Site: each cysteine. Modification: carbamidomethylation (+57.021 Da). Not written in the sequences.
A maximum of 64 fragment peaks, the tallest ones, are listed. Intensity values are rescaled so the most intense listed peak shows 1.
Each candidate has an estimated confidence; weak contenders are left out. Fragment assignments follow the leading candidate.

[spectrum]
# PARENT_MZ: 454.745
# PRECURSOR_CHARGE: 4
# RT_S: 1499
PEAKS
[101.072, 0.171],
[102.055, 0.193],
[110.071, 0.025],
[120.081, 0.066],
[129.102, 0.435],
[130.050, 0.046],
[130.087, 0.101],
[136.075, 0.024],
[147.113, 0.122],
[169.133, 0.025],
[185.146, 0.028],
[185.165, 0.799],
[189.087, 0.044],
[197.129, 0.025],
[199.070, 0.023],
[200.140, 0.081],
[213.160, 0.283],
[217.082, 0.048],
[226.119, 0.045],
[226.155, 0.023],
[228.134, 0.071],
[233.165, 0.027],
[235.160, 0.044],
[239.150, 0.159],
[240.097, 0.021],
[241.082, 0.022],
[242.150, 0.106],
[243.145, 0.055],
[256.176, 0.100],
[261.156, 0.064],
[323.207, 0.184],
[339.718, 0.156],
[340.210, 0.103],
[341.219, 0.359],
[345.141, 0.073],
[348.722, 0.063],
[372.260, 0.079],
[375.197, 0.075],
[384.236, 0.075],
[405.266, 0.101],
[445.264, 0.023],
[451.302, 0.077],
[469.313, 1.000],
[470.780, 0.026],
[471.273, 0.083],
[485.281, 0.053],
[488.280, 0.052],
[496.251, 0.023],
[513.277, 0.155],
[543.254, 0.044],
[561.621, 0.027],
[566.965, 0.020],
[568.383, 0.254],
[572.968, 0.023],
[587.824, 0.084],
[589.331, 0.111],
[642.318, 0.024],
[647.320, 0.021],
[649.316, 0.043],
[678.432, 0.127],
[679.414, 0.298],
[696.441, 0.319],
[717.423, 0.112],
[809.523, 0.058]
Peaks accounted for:
147.113 → y1
261.156 → y2
375.197 → y3
488.280 → y4
589.331 → y5
717.423 → y6
587.824 → y10^2
572.968 → y14^3
256.176 → b2
384.236 → b3
513.277 → b4
642.318 → b5
129.102 → y1-H2O
130.087 → y1-NH3
243.145 → y2-H2O
470.780 → y8-H2O^2
471.273 → y8-NH3^2
239.150 → b2-NH3
120.081 → b2-NH3^2
496.251 → b4-NH3
485.281 → a4
101.072 → imm(Q)
102.055 → imm(E)
ID: VRQEESEQIKTLNNK (very strong)
Modifications: none
Chemical formula: C75H130N24O28
Calculated mass: 1814.9486 Da
Intensity explained: 31%
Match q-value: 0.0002
Order taken from the database: S6-I9
Another precursor seems to contribute: VIQVPPKK, 2+, precursor 454.80. Ions: b2 213.160, b3 341.219, y3 372.260, y4 469.313, y5 568.383, y6 696.441, y7 809.523

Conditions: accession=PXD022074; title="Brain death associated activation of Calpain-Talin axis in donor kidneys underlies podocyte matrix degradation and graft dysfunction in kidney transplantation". This sample is of Homo sapiens origin. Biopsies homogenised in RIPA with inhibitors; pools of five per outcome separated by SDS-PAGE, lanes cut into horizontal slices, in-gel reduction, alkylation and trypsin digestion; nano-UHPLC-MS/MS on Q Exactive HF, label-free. Experimental condition: run type: fraction series; material: kidney cortex biopsy, pooled; fraction: gel slice 13. Proteolysis was carried out with trypsin. Instrument of acquisition: Q Exactive HF.